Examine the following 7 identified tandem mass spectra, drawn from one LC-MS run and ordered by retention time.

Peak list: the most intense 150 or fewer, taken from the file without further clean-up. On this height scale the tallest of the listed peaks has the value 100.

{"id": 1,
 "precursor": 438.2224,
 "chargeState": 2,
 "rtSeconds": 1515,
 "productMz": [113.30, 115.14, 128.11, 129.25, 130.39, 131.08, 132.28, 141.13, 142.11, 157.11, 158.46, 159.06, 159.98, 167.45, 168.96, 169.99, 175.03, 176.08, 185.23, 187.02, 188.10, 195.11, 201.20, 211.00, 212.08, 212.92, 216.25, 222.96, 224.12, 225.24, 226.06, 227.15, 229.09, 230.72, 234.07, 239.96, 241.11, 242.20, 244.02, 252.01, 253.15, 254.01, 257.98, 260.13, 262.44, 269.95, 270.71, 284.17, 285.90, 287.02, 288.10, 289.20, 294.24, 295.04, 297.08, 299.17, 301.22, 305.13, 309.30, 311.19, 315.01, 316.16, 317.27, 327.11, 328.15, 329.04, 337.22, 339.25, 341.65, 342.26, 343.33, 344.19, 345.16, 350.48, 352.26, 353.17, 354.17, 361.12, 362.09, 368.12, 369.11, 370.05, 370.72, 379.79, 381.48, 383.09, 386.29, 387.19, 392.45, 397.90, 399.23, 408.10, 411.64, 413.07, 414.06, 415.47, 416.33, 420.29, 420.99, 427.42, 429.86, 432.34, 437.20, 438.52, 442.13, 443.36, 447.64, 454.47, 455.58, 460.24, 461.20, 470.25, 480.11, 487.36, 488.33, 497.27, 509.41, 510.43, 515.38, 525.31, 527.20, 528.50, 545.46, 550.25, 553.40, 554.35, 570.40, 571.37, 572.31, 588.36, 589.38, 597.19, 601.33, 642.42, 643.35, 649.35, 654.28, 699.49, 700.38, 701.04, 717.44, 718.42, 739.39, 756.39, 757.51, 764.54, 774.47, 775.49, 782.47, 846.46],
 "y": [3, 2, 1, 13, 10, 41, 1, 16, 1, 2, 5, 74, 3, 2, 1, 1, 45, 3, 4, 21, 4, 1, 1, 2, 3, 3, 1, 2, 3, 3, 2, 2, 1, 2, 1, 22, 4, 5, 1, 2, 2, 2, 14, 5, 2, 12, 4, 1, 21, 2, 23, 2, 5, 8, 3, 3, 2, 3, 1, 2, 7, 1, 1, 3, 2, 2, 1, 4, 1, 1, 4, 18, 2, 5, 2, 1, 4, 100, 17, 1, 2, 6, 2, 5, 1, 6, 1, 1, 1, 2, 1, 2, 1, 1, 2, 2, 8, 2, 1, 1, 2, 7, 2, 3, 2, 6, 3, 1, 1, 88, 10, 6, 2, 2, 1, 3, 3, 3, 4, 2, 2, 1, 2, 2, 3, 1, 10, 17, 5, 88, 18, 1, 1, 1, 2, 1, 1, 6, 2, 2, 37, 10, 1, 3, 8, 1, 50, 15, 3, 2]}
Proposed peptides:
1) TGEQVWR (0.99)
Mods: none | Explained intensity: 57%
Marked peaks: {"131.08": "a2", "141.13": "b2-H2O", "157.11": "y1-H2O", "175.03": "y1", "260.13": "a3", "269.95": "b3-H2O", "288.10": "b3", "344.19": "y2-NH3", "361.12": "y2", "362.09": "y2+i", "460.24": "y3", "461.20": "y3+i", "497.27": "b5-H2O", "571.37": "y4-NH3", "572.31": "y4-NH3+i", "588.36": "y4", "589.38": "y4+i", "717.44": "y5", "718.42": "y5+i", "756.39": "y6-H2O", "774.47": "y6", "775.49": "y6+i"}

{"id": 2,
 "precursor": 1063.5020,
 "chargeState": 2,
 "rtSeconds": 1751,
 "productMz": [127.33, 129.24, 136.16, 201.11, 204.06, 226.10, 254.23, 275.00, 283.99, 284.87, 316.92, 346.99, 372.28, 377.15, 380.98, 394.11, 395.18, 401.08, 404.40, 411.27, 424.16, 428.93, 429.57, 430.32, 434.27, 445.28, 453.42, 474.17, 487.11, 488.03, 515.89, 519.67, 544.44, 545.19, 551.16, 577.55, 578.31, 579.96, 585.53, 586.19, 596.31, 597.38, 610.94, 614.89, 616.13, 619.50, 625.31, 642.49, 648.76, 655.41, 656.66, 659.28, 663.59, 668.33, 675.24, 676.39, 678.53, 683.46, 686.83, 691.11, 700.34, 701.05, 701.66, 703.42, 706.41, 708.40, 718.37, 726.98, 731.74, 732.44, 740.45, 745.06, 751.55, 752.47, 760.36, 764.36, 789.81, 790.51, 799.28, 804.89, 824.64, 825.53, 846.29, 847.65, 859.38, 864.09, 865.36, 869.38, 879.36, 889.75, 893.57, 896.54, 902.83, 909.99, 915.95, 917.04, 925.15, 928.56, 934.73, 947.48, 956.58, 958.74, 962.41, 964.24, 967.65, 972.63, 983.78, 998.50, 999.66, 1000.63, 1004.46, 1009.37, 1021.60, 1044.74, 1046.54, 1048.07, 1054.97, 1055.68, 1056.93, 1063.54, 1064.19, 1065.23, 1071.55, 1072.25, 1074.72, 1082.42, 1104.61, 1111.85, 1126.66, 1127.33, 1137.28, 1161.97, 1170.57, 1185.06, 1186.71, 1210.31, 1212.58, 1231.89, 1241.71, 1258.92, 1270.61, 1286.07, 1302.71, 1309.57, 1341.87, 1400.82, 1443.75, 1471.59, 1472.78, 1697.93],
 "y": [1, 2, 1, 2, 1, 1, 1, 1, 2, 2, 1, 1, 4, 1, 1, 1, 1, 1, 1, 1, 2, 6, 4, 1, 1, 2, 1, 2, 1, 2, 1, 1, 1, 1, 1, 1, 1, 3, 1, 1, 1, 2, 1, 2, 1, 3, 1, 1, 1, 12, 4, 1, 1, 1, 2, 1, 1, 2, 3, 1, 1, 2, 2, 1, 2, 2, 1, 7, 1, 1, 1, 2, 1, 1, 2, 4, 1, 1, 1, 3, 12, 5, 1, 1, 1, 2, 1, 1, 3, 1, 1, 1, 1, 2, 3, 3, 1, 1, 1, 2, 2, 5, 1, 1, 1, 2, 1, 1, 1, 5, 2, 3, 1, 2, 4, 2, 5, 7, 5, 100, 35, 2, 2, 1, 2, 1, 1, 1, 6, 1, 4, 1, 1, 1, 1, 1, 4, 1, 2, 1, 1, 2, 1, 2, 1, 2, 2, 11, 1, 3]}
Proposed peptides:
1) AGENEREAVVANC(cam)APEGPAGK (0.99)
Mods: carbamidomethylation on C13 | Explained intensity: 16%
Marked peaks: {"204.06": "y2", "411.27": "y5-H2O", "429.57": "y5", "655.41": "y7", "708.40": "y8-H2O", "928.56": "a9", "956.58": "b9", "999.66": "y19²⁺", "1000.63": "y10", "1054.97": "parent-H2O²⁺", "1055.68": "b10", "1071.55": "y11", "1126.66": "b11", "1170.57": "y12", "1400.82": "b13", "1471.59": "b14", "1472.78": "b14+i", "1697.93": "b16"}

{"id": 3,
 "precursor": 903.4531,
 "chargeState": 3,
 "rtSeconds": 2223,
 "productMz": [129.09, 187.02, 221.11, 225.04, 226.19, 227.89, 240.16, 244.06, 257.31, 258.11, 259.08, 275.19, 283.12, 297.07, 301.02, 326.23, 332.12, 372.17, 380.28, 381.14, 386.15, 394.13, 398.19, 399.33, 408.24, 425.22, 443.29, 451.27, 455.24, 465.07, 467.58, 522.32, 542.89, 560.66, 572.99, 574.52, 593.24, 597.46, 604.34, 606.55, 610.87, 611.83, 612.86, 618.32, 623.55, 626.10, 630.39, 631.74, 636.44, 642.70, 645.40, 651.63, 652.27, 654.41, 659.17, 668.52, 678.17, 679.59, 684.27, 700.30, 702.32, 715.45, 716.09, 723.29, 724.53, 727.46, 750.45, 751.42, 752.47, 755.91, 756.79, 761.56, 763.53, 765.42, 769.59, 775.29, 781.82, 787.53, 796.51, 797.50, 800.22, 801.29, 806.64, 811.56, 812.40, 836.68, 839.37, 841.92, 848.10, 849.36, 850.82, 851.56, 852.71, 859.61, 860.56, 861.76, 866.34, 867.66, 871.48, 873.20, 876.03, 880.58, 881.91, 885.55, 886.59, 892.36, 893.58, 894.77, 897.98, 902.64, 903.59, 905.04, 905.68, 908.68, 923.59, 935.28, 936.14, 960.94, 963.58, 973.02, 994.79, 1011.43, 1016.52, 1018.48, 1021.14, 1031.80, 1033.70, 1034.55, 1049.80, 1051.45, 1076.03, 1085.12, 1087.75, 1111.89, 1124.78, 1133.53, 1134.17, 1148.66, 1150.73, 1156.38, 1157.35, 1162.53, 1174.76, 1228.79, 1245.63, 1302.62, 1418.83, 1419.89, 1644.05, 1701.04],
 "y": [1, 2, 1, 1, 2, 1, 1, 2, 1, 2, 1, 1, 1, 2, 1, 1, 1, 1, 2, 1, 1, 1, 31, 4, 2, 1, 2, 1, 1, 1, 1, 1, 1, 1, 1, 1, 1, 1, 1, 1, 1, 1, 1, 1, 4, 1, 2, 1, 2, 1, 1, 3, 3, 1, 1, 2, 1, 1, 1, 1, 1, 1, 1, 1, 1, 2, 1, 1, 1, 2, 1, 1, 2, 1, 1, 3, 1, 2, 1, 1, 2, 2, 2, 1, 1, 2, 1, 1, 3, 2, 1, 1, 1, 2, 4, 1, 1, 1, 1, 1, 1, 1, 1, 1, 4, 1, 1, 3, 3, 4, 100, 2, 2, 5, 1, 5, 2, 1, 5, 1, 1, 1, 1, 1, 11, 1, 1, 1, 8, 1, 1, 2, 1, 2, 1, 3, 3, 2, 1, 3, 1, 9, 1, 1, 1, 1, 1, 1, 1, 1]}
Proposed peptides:
1) AGEQGPAGPQGSAGLQGPPGAAGPKGDPGPK (0.99)
Mods: none | Explained intensity: 27%
Marked peaks: {"258.11": "b3", "386.15": "b4", "398.19": "y4", "399.33": "y4+i", "443.29": "b5", "623.55": "y14²⁺", "651.63": "y15²⁺", "765.42": "b9", "775.29": "y27³⁺", "908.68": "y21²⁺", "923.59": "y10", "963.58": "y22-H2O²⁺", "1021.14": "y23²⁺", "1049.80": "y24²⁺", "1051.45": "y12", "1133.53": "y26²⁺", "1148.66": "y13", "1156.38": "b27²⁺", "1162.53": "y27²⁺", "1245.63": "y14", "1302.62": "y15"}

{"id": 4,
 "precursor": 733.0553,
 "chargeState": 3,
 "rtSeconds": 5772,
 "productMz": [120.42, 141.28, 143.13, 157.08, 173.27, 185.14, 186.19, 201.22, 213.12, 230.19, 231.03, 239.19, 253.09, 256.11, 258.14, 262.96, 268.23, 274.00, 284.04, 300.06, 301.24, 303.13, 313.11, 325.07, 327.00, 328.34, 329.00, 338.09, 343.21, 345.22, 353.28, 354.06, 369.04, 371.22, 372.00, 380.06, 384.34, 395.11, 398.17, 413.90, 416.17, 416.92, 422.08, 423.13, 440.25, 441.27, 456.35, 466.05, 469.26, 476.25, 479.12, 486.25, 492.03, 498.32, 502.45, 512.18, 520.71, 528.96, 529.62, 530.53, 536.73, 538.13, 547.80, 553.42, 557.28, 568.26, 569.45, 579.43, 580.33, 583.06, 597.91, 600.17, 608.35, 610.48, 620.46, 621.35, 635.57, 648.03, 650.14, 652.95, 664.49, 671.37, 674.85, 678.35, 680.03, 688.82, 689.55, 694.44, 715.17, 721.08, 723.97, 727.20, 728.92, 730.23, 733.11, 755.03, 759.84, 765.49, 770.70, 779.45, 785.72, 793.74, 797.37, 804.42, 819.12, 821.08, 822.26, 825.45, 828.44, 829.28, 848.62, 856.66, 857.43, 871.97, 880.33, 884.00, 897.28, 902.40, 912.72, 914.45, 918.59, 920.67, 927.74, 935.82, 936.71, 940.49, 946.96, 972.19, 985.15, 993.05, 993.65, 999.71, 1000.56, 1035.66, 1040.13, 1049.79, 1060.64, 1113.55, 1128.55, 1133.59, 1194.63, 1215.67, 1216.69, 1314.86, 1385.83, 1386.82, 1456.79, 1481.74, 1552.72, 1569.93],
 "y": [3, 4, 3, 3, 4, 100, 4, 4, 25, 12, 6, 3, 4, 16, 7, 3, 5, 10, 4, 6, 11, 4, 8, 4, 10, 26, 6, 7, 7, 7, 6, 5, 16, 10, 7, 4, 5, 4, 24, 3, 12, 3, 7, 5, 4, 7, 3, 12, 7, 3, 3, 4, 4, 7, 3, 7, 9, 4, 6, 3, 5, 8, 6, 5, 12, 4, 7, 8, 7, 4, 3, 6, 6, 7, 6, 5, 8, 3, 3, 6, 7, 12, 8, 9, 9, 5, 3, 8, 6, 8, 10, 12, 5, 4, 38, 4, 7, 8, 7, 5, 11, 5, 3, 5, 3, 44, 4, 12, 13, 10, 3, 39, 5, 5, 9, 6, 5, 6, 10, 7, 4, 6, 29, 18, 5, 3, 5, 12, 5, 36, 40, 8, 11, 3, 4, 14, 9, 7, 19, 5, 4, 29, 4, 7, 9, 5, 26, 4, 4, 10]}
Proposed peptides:
1) VLDSAAAIAAVSESFADIYRK (0.99)
Mods: none | Explained intensity: 38%
Marked peaks: {"185.14": "a2", "213.12": "b2", "303.13": "y2", "328.34": "b3", "371.22": "b8²⁺", "466.05": "y3", "486.25": "b5", "557.28": "b6", "579.43": "y4", "608.35": "y10²⁺", "694.44": "y5", "727.20": "parent-H2O³⁺", "728.92": "y13²⁺", "765.49": "y6", "785.72": "y14²⁺", "821.08": "y15²⁺", "856.66": "y16²⁺", "912.72": "y7", "935.82": "y18²⁺", "993.05": "y19²⁺", "1049.79": "y20²⁺", "1128.55": "y9", "1215.67": "y10", "1216.69": "y10+i", "1385.83": "y12", "1386.82": "y12+i", "1456.79": "y13", "1569.93": "y14"}

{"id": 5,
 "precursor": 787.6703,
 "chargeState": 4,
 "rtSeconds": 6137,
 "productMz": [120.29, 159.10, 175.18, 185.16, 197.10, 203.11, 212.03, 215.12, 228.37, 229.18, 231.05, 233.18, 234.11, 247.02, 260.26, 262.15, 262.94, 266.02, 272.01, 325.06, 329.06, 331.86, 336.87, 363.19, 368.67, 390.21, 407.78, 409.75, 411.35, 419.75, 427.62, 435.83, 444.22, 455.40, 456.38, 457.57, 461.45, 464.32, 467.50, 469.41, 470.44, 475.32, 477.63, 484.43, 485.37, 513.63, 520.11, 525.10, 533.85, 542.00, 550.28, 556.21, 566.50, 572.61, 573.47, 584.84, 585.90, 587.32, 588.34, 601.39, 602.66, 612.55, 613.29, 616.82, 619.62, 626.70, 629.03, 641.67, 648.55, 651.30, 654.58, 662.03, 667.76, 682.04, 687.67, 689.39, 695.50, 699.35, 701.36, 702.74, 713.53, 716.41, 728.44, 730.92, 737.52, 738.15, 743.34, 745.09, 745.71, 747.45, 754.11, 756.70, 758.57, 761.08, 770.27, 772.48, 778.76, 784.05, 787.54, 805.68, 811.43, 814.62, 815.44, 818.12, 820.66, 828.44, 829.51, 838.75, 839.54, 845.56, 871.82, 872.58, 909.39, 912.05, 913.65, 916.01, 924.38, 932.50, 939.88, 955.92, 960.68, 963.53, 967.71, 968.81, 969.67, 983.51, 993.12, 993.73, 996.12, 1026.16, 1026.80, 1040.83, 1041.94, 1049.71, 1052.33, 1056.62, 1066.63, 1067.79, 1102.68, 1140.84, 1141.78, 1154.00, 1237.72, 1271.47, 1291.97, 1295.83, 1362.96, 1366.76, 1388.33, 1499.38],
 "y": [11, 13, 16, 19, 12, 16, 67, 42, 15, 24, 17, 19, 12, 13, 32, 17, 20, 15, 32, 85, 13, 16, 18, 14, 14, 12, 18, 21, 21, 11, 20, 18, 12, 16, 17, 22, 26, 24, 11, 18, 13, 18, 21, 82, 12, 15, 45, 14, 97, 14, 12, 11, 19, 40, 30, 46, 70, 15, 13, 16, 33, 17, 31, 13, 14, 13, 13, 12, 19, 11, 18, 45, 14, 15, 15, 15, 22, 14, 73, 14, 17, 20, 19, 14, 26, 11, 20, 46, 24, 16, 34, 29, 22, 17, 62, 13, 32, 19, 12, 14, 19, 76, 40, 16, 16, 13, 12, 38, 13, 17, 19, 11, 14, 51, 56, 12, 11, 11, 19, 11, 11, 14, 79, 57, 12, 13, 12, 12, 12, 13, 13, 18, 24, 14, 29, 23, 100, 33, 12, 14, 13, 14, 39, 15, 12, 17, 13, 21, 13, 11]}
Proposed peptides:
1) VTRIPGLTEVPYPVQMEPNLVIEFYSR (0.99)
Mods: none | Explained intensity: 28% | Protein: Small ribosomal subunit protein uS4 (rpsD, A9W966) | Position in protein: 179-205
Marked peaks: {"120.29": "imm. F", "175.18": "y1", "262.15": "y2", "484.43": "b9²⁺", "533.85": "b10²⁺", "572.61": "y4", "701.36": "y5", "737.52": "b7", "814.62": "y6", "815.44": "y6+i", "820.66": "b8-H2O", "838.75": "b8", "913.65": "y7", "967.71": "b9", "968.81": "b9+i", "993.12": "y16²⁺", "1026.80": "y8", "1041.94": "y17²⁺", "1066.63": "b10", "1067.79": "b10+i", "1140.84": "y9", "1237.72": "y10", "1366.76": "y11"}

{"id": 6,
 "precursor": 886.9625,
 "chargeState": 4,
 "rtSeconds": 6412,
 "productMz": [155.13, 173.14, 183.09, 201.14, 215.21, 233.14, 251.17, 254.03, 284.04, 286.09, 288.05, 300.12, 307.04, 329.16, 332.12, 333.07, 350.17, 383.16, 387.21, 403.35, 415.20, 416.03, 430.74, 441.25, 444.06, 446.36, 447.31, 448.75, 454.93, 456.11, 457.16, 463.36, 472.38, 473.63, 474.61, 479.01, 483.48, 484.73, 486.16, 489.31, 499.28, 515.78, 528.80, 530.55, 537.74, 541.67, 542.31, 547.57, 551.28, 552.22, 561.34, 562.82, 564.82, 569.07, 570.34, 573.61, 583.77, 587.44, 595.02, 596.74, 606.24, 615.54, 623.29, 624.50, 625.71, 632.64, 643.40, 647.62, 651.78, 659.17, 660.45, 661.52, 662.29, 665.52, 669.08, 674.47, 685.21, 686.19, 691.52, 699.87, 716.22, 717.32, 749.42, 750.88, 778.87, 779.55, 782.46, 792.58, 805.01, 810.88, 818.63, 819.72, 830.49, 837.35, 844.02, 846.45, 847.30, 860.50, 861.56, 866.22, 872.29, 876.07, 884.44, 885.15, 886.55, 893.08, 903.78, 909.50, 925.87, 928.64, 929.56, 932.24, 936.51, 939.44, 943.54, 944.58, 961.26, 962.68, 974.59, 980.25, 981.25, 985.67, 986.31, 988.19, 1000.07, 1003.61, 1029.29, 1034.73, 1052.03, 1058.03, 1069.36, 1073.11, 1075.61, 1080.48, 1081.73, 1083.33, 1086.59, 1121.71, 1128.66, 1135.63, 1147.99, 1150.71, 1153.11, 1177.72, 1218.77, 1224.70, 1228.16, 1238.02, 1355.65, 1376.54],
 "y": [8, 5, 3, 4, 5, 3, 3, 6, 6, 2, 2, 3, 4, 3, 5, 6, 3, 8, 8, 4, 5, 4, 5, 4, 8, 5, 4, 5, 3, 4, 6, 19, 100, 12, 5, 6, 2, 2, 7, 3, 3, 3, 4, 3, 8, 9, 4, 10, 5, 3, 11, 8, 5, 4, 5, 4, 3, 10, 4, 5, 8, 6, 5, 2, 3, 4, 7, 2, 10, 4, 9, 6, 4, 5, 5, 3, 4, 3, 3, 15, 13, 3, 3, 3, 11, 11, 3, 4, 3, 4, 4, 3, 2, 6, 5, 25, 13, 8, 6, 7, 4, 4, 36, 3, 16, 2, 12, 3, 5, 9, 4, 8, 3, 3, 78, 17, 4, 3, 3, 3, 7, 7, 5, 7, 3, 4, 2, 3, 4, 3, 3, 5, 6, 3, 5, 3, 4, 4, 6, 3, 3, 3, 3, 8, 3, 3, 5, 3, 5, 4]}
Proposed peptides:
1) ISADSIIEGLTFDDVLLRPAASSVMPGEVDIASR (0.90)
Mods: none | Explained intensity: 30% | Protein: Inosine-5'-monophosphate dehydrogenase (guaB, A0A1S1P243) | Position in protein: 4-37
Marked peaks: {"173.14": "a2", "201.14": "b2", "387.21": "b4", "446.36": "y4", "472.38": "y9²⁺", "561.34": "y5", "587.44": "b6 or y11²⁺", "660.45": "y6", "846.45": "y8", "847.30": "y8+i", "928.64": "y18²⁺", "943.54": "y9", "944.58": "y9+i", "1177.72": "b23-H2O²⁺"}

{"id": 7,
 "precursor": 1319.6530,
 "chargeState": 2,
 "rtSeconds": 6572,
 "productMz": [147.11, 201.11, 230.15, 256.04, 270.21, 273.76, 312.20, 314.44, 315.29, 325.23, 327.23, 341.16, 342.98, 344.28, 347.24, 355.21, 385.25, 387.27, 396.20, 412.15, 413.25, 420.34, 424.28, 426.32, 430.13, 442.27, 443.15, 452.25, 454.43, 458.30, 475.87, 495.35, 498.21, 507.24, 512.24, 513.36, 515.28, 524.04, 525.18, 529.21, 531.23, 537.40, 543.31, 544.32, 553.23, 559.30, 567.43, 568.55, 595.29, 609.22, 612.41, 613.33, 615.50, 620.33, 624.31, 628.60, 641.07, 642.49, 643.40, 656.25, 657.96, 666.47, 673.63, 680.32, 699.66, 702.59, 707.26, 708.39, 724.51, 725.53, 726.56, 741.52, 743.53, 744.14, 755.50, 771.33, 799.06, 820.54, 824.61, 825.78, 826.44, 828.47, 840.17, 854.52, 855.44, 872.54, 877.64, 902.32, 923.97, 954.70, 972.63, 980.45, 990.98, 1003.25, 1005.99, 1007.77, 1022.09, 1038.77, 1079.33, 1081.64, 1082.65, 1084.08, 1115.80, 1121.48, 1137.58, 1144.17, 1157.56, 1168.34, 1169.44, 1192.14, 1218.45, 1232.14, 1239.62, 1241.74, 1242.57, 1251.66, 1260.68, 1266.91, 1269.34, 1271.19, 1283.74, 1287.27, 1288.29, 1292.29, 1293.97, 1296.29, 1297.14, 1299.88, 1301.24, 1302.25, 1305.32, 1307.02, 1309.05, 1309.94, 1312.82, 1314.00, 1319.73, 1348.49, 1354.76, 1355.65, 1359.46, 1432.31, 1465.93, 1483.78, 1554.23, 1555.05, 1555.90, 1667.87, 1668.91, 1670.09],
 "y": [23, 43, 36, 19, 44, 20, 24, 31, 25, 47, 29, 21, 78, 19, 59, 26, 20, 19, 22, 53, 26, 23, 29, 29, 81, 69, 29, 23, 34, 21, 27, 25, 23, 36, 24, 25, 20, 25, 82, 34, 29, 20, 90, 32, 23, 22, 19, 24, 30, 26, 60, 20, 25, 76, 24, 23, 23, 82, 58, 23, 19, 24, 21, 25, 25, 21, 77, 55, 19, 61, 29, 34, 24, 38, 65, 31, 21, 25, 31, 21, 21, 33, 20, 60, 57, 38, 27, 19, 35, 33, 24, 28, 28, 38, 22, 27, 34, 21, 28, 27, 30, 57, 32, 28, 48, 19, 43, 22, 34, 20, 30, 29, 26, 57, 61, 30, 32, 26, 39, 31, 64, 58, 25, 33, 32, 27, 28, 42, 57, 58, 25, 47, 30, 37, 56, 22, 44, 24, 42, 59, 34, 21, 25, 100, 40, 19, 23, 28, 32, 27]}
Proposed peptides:
1) AESAALVETVLAEIC(cam)TC(cam)LSSGETVK (0.99)
Mods: carbamidomethylation on C15 and carbamidomethylation on C17 | Explained intensity: 24% | Protein: Integration host factor subunit alpha (ihfA, A9W4E5) | Position in protein: 24-48
Marked peaks: {"147.11": "y1", "201.11": "b2", "270.21": "b3-H2O", "341.16": "b4-H2O", "347.24": "y3", "412.15": "b5-H2O", "430.13": "b5", "458.30": "y4-H2O", "515.28": "a6 or y5-H2O", "543.31": "b6", "544.32": "b6+i", "620.33": "y6", "624.31": "b7-H2O", "642.49": "b7", "707.26": "y7", "743.53": "a8", "771.33": "b8", "820.54": "y8", "854.52": "b9-H2O", "872.54": "b9", "980.45": "y9", "1081.64": "y10", "1241.74": "y11", "1354.76": "y12", "1483.78": "y13", "1667.87": "y15", "1668.91": "y15+i"}

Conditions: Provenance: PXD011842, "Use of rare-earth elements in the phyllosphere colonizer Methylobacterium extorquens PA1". The sample derives from Methylorubrum extorquens PA1. Experimental condition: strain: PA1; material: bacterial cells. Cleaved with trypsin. Spectra were recorded on Orbitrap Fusion using HCD fragmentation. Fragment masses are of low resolution, good to about 0.5 m/z.